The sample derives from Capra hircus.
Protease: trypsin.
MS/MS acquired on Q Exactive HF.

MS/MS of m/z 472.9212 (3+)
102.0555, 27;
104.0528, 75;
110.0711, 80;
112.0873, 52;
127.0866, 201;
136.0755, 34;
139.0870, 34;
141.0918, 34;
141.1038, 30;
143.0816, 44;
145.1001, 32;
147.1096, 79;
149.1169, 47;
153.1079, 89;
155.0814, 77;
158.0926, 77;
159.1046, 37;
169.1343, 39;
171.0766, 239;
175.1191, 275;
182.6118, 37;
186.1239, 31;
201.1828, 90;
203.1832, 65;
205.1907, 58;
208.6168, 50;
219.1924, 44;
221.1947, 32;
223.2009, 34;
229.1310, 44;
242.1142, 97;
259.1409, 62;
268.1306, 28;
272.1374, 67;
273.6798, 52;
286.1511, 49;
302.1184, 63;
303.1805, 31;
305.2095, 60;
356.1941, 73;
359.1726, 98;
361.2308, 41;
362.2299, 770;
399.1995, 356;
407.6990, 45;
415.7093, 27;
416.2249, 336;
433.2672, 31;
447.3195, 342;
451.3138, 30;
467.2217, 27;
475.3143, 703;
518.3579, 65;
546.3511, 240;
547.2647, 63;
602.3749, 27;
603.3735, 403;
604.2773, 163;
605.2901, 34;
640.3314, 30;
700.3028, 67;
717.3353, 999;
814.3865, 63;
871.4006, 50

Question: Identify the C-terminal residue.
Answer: Arginine, symbol R.

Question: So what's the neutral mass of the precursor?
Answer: Neutral mass: 1415.742 Da; formula: (m/z − 1.00728) × 3.

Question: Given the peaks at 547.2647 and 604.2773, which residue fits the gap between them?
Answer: Difference 57.0126, in line with glycine (G) (residue mass 57.0215).

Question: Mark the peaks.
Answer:
y(1)	175.1191
y(3)	303.1805
y(4)	416.2249
y(4)++	208.6168
y(5)	547.2647
y(6)	604.2773
y(7)	717.3353
y(7)++	359.1726
y(8)	814.3865
y(8)++	407.6990
y(9)	871.4006
b(1)	362.2299
b(2)	475.3143
b(3)	546.3511
b(4)	603.3735
y(1)-NH3	158.0926
y(2)-NH3	229.1310
y(3)-NH3	286.1511
y(4)-NH3	399.1995
y(7)-NH3	700.3028
a(2)	447.3195
a(3)	518.3579
int. GP-CO	127.0866
int. P[Oxidation]G-CO	143.0816
int. GP	155.0814
int. P[Oxidation]G	171.0766
int. P[Oxidation]GA	242.1142
int. GPP[Oxidation]	268.1306
int. P[Oxidation]GM	302.1184
immonium M	104.0528
immonium R-NH3	112.0873
intact tag	305.2095

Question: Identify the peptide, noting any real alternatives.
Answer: [iTRAQ8plex]-GLAGPP[Oxidation]GMP[Oxidation]GAR
Confidence: 0.90

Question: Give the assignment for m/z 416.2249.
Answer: m/z 416.2249 is due to y(4), that is, the last 4 residues (PGAR), charge 1+.

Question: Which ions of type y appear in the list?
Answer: y1, y3, y4, y5, y6, y7, y8 and y9.